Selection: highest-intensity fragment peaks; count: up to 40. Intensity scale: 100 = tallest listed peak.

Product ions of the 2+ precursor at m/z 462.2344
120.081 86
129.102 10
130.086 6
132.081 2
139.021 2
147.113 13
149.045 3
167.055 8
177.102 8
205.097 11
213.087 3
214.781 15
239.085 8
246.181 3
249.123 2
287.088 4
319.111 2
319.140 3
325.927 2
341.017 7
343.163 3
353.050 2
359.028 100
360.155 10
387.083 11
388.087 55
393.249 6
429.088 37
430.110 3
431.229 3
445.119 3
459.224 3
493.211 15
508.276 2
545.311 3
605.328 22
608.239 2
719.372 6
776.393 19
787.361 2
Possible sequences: {"FGNPDFVK": 0.99}
Calculated monoisotopic mass: 922.4549 Da | Mass error: -0.7 ppm | Bond coverage: 7 of 7 | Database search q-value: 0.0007 | Protein: Acetolactate synthase (ilvB, P73918) | Taxon: Synechocystis sp. | Residues whose order the peaks leave open: none
Annotation: imm. F 120.08, y5 605.33, y7 776.39, y1 147.11, b2 205.10, y1-H2O 129.10, int PDF 360.16, a2 177.10, y1-NH3 130.09, y6 719.37, y3 393.25, y2 246.18, int PDFV 459.22, b3 319.14, y4 508.28

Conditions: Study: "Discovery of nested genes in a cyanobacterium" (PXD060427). Sample origin: Synechocystis sp. PCC 6803. Recorded for this sample: strain: PCC 6803 wild type; material: cells; genotype: wild type carrying rhamnose-inducible FLAG-tagged protein plasmid; medium: CD medium, high-density cultivation; time: 24 h after rhamnose induction; extract: anti-FLAG co-immunoprecipitation eluate. The protease here was trypsin. Instrument for these spectra: Q Exactive HF. The peak lists were processed by MaxQuant, which moves fragments of known charge to their 1+ m/z.